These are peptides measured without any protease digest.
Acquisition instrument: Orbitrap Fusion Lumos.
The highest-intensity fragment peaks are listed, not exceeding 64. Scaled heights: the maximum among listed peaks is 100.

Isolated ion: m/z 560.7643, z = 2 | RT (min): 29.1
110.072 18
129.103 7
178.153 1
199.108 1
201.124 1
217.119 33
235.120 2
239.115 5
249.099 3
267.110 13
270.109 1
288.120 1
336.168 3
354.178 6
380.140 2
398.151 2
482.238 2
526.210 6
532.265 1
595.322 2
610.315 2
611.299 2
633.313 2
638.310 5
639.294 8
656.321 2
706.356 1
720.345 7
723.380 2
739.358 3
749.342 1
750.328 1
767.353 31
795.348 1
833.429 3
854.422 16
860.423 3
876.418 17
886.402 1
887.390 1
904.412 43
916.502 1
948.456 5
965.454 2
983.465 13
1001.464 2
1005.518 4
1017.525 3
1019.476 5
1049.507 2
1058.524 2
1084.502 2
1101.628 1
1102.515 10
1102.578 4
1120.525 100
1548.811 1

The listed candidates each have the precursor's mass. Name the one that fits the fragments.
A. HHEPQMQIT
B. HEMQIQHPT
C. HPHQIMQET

Answer: B (HEMQIQHPT). The b and y ions that match come to 2 for A, 14 for B and 5 for C.

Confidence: 99%
Annotation:
mz,ion
110.07,imm H
199.11,y(2)-18
217.12,y(2)
235.12,HP internal
239.12,a(2)
249.10,b(2)-18
267.11,b(2)
336.17,y(3)-18
354.18,y(3)
380.14,b(3)-18
398.15,b(3)
482.24,y(4)
526.21,b(4)
595.32,y(5)
611.30,a(5)
639.29,b(5)
706.36,y(6)-17
723.38,y(6)
739.36,a(6)
749.34,b(6)-18
750.33,b(6)-17
767.35,b(6)
854.42,y(7)
876.42,a(7)
886.40,b(7)-18
887.39,b(7)-17
904.41,b(7)
965.45,y(8)-18
983.47,y(8)
1001.46,b(8)
1120.53,precursor